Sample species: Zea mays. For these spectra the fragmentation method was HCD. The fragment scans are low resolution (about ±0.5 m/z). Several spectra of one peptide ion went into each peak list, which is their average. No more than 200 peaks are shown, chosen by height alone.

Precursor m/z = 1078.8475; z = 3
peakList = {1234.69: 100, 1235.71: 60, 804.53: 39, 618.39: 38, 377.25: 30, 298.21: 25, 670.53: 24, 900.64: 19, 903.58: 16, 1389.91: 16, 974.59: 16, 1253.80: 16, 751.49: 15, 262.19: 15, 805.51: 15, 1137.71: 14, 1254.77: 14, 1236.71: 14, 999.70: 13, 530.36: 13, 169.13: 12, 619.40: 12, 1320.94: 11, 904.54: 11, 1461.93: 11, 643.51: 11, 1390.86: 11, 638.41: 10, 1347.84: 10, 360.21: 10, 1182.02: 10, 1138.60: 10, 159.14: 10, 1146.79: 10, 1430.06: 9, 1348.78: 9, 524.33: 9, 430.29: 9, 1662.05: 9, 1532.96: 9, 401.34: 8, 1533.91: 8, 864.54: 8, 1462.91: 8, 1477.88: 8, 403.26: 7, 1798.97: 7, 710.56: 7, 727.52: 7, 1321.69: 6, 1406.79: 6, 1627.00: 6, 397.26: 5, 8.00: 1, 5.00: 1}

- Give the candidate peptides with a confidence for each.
  FNDFANEDALIWHEANIPYAVWGPTSTR, 99%

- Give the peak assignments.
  {"159.14": "W immonium", "262.19": "b2+", "298.21": "b5++", "360.21": "b3-NH3+", "377.25": "b3+", "524.33": "b4+", "618.39": "y6+", "619.40": "y6+ isotope", "804.53": "y7+", "805.51": "y7+ isotope", "903.58": "y8+", "904.54": "y8+ isotope", "974.59": "y9+", "1137.71": "y10+", "1138.60": "y10+ isotope", "1234.69": "y11+", "1235.71": "y11+ isotope", "1320.94": "y23++", "1347.84": "y12+", "1348.78": "y12+ isotope", "1430.06": "y25++", "1461.93": "y13+", "1462.91": "y13+ isotope", "1532.96": "y14+", "1533.91": "y14+ isotope", "1662.05": "y15+", "1798.97": "y16+"}

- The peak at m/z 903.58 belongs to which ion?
  Ion: y8+. m/z: 903.58. Corresponds to the last 8 residues (VWGPTSTR), charge 1+.

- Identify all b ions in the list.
  b2, b3, b4 and b5.

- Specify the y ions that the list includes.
  y6, y7, y8, y9, y10, y11, y12, y13, y14, y15, y16, y23 and y25.